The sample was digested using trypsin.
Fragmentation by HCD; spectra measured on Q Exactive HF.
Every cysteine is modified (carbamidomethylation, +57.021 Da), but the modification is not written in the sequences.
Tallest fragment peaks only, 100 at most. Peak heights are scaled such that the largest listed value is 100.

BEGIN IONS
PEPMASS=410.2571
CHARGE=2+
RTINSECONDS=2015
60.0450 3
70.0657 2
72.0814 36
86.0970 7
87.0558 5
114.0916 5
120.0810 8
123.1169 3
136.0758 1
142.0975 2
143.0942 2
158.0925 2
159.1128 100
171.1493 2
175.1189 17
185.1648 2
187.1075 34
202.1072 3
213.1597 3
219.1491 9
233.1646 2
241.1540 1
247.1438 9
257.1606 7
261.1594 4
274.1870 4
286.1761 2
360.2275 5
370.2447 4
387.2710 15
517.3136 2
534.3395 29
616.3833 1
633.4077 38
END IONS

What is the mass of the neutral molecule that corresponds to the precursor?
First m/z − 1.00728, then × 2: 818.500 Da.

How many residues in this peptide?
A total of 7 residues.

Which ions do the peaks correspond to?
[(175.1189, "y1 +R"), (274.1870, "y2 +V"), (387.2710, "y3 +L"), (534.3395, "y4 +F"), (633.4077, "y5 +V"), (187.1075, "b2 +SV"), (286.1761, "b3 +V"), (158.0925, "y1-NH3"), (257.1606, "y2-NH3"), (370.2447, "y3-NH3"), (517.3136, "y4-NH3"), (616.3833, "y5-NH3"), (60.0450, "a1"), (159.1128, "a2"), (185.1648, "internal-LV-CO"), (213.1597, "internal-LV"), (219.1491, "internal-VF-CO"), (233.1646, "internal-FL-CO"), (247.1438, "internal-VF"), (261.1594, "internal-FL"), (360.2275, "internal-VFL"), (72.0814, "Imm-V"), (86.0970, "Imm-L/I"), (120.0810, "Imm-F")]

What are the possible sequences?
1) SVVFLVR (0.99)

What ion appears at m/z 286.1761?
The peak at m/z 286.1761 is b3: the first 3 residues (SVV), charge 1+.

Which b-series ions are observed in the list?
b2 and b3.

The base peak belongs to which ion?
You are looking at a2 at m/z 159.1128, which corresponds to the first 2 residues (SV), charge 1+, minus CO.